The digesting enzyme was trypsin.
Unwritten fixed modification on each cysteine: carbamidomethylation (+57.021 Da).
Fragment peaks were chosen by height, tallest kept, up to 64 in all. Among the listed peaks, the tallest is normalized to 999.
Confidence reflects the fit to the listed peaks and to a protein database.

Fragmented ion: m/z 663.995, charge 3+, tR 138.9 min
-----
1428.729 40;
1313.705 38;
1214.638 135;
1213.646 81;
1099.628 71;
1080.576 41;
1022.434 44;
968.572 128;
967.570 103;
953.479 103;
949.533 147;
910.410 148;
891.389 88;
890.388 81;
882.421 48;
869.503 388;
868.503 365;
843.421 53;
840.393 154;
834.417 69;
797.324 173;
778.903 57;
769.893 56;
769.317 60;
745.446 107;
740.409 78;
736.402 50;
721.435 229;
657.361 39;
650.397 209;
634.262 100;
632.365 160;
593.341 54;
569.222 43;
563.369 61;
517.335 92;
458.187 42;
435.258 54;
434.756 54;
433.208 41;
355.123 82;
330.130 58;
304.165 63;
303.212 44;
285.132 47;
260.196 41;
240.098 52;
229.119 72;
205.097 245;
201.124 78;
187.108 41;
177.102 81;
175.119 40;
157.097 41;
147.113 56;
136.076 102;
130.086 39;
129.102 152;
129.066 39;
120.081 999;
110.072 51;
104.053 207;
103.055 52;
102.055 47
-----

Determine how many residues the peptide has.
17 amino acid residues.

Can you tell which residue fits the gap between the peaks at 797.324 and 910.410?
They sit 113.086 apart, and that matches leucine or isoleucine (L/I) (residue mass 113.084).

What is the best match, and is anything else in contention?
HFFSDYLMGFIN(+0.98)SGILK (0.99)

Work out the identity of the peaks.
104.053 -> imm. M | 110.072 -> imm. H | 120.081 -> imm. F | 129.102 -> y(1)-H2O | 130.086 -> y(1)-NH3 | 136.076 -> imm. Y | 147.113 -> y(1) | 260.196 -> y(2) | 285.132 -> b(2) | 433.208 -> int(GFIN(+0.98)) | 517.335 -> y(5) | 632.365 -> y(6) | 634.262 -> b(5) | 745.446 -> y(7) | 797.324 -> b(6) | 910.410 -> b(7) | 949.533 -> y(9) | 1080.576 -> y(10)

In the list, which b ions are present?
b2, b5, b6 and b7.

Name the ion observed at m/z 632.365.
The peak at m/z 632.365 is y(6): the last 6 residues (NSGILK), charge 1+.

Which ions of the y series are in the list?
y1, y2, y5, y6, y7, y9 and y10.